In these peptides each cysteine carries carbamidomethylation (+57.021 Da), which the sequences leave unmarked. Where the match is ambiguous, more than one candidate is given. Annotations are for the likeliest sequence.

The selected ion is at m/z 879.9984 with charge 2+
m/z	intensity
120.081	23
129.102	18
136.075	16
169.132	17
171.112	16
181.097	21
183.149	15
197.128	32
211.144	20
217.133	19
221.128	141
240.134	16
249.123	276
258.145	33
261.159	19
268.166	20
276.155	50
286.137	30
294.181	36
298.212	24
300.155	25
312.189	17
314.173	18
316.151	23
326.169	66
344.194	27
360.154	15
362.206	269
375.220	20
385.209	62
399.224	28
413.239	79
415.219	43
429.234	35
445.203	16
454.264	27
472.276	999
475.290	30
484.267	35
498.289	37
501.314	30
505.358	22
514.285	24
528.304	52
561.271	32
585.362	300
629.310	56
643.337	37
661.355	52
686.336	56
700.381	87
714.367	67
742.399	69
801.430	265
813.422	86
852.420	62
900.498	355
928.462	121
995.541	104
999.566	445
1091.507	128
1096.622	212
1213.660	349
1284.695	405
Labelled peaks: y2 +EK 276.16; y3 +V 375.22; y4 +P 472.28; y5 +I 585.36; y6 +D 700.38; y7 +T 801.43; y8 +V 900.50; y9 +V 999.57; y11 +DV 1213.66; y12 +A 1284.70; b2 +TF 249.12; b3 +L 362.21; b4 +L 475.29; b6 +AD 661.36; y1-H2O 129.10; y2-H2O 258.15; y4-H2O 454.26; b3-H2O 344.19; b6-H2O 643.34; b7-H2O 742.40; a2 221.13; PV-CO internal 169.13; IP-CO internal 183.15; PV internal 197.13; IP internal 211.14; FL internal 261.16; ADV internal 286.14; LLA internal 298.21; LAD internal 300.16; VTD internal 316.15; DIP internal 326.17; ADVV internal 385.21; LADV internal 399.22; LLAD internal 413.24; VVTD internal 415.22; VTDI internal 429.23; immonium F 120.08
What it could be:
  TFLLADVVVTDIPVEK (firm)
Formula: C82H135N17O25
Calculated mass: 1757.9815 Da
Mass error: +0.4 ppm
Matched intensity: 78%

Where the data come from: The sample was sourced from Polytomella sp. SAG 198.80. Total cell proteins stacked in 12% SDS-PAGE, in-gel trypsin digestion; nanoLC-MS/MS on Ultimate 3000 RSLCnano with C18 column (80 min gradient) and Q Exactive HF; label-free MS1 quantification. Sample details: strain: SAG 198.80; material: cells; medium: HBP medium with butyrate (1 gC/L); time: exponential growth phase. The peptides result from digestion with trypsin. Measurements were performed with Q Exactive HF as the instrument.